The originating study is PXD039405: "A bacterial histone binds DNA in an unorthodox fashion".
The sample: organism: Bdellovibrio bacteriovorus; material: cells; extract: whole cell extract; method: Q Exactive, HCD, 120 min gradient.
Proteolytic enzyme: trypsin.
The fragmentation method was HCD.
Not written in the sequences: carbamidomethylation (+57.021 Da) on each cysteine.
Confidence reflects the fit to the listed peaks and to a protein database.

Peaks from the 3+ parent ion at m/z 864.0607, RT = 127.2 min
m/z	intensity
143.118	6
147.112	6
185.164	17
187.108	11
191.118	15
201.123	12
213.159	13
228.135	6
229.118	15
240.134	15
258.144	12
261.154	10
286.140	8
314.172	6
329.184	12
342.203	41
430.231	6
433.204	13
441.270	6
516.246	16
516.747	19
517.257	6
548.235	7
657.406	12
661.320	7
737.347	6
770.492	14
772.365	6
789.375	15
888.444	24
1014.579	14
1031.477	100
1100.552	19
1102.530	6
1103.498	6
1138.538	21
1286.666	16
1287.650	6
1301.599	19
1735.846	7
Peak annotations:
| m/z | ion |
|---|---|
| 147.112 | y1 |
| 185.164 | a2 |
| 213.159 | b2 |
| 261.154 | y2 |
| 286.140 | internal-LDG |
| 433.204 | y4 |
| 517.257 | y9-H2O^2 |
| 548.235 | y5 |
| 661.320 | y6 |
| 789.375 | y7 |
| 888.444 | y8 |
| 1138.538 | y10 |
| 1301.599 | y11 |
Assignment: LVMEGEPTDMSVYSYVQLDGDNK (0.90)
Mass error: -0.5 ppm | Intensity explained: 29% | Cleavages seen: 10 of 22 | From protein: Prolyl oligopeptidase family protein (Bd3466, Q6MHS4) | Location: 233-255 | Taxon: Bdellovibrio bacteriovorus | Neutral mass: 2589.160 Da | Stretches of unproven order: L1-V2, M3-V12, S14-Y15, G20-D21